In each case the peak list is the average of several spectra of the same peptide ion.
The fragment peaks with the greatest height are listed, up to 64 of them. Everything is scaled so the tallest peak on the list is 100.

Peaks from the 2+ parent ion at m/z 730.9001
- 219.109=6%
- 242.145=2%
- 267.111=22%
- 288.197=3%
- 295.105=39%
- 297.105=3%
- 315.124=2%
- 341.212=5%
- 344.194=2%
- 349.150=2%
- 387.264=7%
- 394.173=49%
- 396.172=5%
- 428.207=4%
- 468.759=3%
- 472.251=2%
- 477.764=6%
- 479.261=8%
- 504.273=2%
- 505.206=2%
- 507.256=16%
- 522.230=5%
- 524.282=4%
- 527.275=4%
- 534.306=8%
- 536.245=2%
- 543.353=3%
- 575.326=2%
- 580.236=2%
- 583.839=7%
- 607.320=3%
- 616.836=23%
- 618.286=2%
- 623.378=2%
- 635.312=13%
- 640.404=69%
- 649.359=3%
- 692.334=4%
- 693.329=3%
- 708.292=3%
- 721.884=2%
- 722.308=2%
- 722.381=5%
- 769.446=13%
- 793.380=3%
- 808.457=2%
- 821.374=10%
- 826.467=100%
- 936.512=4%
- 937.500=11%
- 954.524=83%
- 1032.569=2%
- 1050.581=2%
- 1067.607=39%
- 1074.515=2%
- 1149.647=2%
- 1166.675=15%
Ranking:
1) YMVIQGEPGVVIR (almost certain)
Calculated mass: 1459.7857 Da
Bond coverage: 10 of 12
Order taken from the database: G9-V10, I12-R13
Identified fragments: [(288.197, "y2+"), (387.264, "y3+"), (543.353, "y5+"), (640.404, "y6+"), (769.446, "y7+"), (826.467, "y8+"), (954.524, "y9+"), (477.764, "y9++"), (1067.607, "y10+"), (534.306, "y10++"), (1166.675, "y11+"), (583.839, "y11++"), (649.359, "y12++"), (295.105, "b2+"), (394.173, "b3+"), (507.256, "b4+"), (635.312, "b5+"), (692.334, "b6+"), (821.374, "b7+"), (1074.515, "b10+"), (623.378, "y6-NH3+"), (808.457, "y8-H2O+"), (936.512, "y9-H2O+"), (937.500, "y9-NH3+"), (468.759, "y9-H2O++"), (1050.581, "y10-NH3+"), (1149.647, "y11-NH3+"), (575.326, "y11-NH3++"), (618.286, "b5-NH3+"), (267.111, "a2+"), (479.261, "a4+"), (607.320, "a5+"), (793.380, "a7+"), (721.884, "prec-H2O++"), (722.381, "prec-NH3++"), (242.145, "int IQ"), (315.124, "int QGE"), (341.212, "int VIQ"), (344.194, "int MVI"), (428.207, "int IQGE"), (472.251, "int MVIQ"), (693.329, "b6+ isotope")]

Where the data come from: Source organism: Zea mays. Fragmentation by CID.